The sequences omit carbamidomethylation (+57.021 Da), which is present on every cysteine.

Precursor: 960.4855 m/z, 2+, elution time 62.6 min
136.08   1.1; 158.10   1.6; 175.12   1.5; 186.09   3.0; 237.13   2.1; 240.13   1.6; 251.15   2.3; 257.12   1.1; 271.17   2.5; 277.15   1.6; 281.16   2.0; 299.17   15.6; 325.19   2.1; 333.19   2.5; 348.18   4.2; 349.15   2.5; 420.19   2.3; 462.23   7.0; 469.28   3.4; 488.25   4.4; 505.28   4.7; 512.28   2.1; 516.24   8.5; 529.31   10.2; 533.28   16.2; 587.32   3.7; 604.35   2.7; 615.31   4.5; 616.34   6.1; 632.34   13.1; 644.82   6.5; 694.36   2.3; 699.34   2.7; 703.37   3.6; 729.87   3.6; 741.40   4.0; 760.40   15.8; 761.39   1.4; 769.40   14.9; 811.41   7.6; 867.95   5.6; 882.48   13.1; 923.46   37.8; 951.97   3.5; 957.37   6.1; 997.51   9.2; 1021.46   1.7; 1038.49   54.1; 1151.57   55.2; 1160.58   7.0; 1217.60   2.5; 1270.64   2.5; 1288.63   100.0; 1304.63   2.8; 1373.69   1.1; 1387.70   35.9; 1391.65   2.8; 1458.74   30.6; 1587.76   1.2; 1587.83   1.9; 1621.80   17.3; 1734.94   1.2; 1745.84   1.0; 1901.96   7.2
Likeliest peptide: NALYAVHLDYGSSPVGTR
Match confidence: confident, 99%
Mods: none; Theoretical neutral mass: 1918.9537 Da; Matched intensity: 91%; Cleavages seen: 14 of 17; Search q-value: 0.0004; Order not shown by the fragments: N1-A2, P14-V15, G16-T17
Fragment ions:
mz,ion
1288.63,y12
1151.57,y11
1038.49,y10
923.46,y9
1387.70,y13
1458.74,y14
1621.80,y15
533.28,b5
760.40,y8
299.17,b3
769.40,b7
632.34,b6
882.48,b8
529.31,y5
997.51,b9
516.24,b5-NH3
811.41,y15^2+
1160.58,b10
462.23,b4
644.82,y12^2+
616.34,y6
867.95,y16^2+
505.28,a5
615.31,b6-NH3
729.87,y14^2+
703.37,y7
951.97,p-NH3^2+
186.09,b2
1304.63,b12
1391.65,b13
604.35,a6
1270.64,y12-H2O
271.17,a3
1217.60,b11
333.19,y3
694.36,y13^2+
251.15,internal HL
512.28,y5-NH3
281.16,b3-H2O
1021.46,y10-NH3
277.15,internal LY
175.12,y1
1587.76,b15
136.08,immonium Y
1745.84,b17

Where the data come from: The biological source of the sample is Arabidopsis thaliana. Protease for the digest: trypsin. The data come from TripleTOF 5600.